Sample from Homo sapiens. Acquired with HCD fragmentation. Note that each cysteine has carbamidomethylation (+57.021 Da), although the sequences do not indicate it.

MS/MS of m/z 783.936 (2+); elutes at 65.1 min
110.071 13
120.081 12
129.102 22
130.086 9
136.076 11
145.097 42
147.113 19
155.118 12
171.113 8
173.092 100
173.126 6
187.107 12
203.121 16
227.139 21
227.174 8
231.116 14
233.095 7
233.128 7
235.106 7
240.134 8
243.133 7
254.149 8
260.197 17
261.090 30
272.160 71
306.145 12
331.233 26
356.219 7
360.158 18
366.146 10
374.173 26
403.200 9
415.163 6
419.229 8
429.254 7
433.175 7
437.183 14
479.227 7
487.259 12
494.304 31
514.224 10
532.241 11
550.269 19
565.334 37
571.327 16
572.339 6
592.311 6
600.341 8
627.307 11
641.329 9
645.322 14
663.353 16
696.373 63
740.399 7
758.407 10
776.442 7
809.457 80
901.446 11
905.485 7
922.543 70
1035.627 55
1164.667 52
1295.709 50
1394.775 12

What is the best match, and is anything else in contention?
- TAVMELLIMAYALK, 99%

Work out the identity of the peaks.
* 129.10 = y1-H2O
* 130.09 = y1-NH3
* 136.08 = imm Y
* 145.10 = a2
* 147.11 = y1
* 171.11 = internal-AV
* 173.09 = b2
* 203.12 = internal-VM-CO
* 227.17 = internal-LL
* 231.12 = internal-VM
* 233.10 = internal-ME-CO
* 235.11 = internal-AY
* 243.13 = internal-EL
* 254.15 = b3-H2O
* 260.20 = y2
* 261.09 = internal-ME
* 272.16 = b3
* 306.15 = internal-AYA
* 331.23 = y3
* 356.22 = internal-ELL
* 360.16 = internal-VME
* 366.15 = internal-MAY
* 374.17 = internal-MEL
* 403.20 = b4
* 419.23 = internal-AYAL
* 429.25 = internal-LIMA
* 437.18 = internal-MAYA
* 487.26 = internal-MELL
* 532.24 = b5
* 565.33 = y5
* 645.32 = b6
* 696.37 = y6
* 740.40 = b7-H2O
* 758.41 = b7
* 809.46 = y7
* 922.54 = y8
* 1035.63 = y9
* 1164.67 = y10
* 1295.71 = y11
* 1394.78 = y12

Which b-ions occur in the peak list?
b2, b3, b4, b5, b6 and b7.

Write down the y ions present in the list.
y1, y2, y3, y5, y6, y7, y8, y9, y10, y11 and y12.

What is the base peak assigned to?
The identity of the m/z 173.092 peak is b2: the first 2 residues (TA), charge 1+.